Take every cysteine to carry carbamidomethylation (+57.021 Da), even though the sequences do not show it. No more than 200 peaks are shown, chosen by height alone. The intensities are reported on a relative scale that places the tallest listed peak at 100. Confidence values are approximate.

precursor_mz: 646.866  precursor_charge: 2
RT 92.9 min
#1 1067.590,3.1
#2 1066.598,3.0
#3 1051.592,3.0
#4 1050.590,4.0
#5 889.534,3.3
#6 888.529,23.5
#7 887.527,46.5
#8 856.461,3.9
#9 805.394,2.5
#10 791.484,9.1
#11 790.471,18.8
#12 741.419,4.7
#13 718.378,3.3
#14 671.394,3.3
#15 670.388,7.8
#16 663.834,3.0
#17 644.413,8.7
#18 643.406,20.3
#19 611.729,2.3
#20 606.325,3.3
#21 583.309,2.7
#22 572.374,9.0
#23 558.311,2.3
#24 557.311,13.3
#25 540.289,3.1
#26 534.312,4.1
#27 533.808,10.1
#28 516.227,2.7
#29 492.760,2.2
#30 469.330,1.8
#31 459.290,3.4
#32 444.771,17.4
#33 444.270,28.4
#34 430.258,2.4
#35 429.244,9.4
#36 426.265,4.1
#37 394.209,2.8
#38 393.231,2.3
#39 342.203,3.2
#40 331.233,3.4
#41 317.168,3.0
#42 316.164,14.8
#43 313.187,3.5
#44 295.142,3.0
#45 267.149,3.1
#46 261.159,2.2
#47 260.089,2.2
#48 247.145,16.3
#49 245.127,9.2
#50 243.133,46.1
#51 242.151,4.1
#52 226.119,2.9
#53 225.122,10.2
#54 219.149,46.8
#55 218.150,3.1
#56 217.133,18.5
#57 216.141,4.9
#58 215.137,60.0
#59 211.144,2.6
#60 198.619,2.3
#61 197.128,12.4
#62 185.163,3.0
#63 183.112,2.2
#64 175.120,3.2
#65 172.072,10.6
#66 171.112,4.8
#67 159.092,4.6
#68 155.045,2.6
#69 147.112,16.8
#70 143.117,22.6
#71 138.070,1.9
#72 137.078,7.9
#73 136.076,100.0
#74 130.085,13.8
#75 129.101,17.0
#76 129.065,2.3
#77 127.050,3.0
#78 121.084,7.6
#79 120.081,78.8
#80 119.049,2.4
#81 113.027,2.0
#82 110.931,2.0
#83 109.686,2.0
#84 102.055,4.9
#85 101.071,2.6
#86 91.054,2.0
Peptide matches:
- ELYPFALQLAK [confident]
Modifications: none
Elemental formula: C63H97N13O16
Matched intensity: 71%
Cleavages seen: 9 of 10
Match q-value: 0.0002
Observed mass: 1291.717 Da
Order taken from the database: E1-L2
Annotated peaks:
147.112: y1
218.150: y2
331.233: y3
459.290: y4
572.374: y5
643.406: y6
790.471: y7
887.527: y8
444.270: y8(2+)
1050.590: y9
243.133: b2
129.101: y1-18
130.085: y1-17
225.122: b2-18
102.055: a1
215.137: a2
217.133: int(PF-28)
242.151: int(LQ)
245.127: int(PF)
313.187: int(ALQ)
316.164: int(PFA)
429.244: int(PFAL)
670.388: int(PFALQL)
101.071: immonium Q
120.081: immonium F
136.076: immonium Y
121.084: immonium F iso1
137.078: immonium Y iso1
216.141: a2 iso1
317.168: int(PFA) iso1
444.771: y8(2+) iso1
644.413: y6 iso1
671.394: int(PFALQL) iso1
888.529: y8 iso1
889.534: y8 iso2
1051.592: y9 iso1

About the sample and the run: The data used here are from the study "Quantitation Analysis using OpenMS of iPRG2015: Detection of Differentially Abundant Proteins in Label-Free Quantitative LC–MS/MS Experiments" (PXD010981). The specimen is from Saccharomyces cerevisiae. Digestion was done with trypsin. The measurements used Q Exactive as the mass spectrometer and HCD for fragmentation.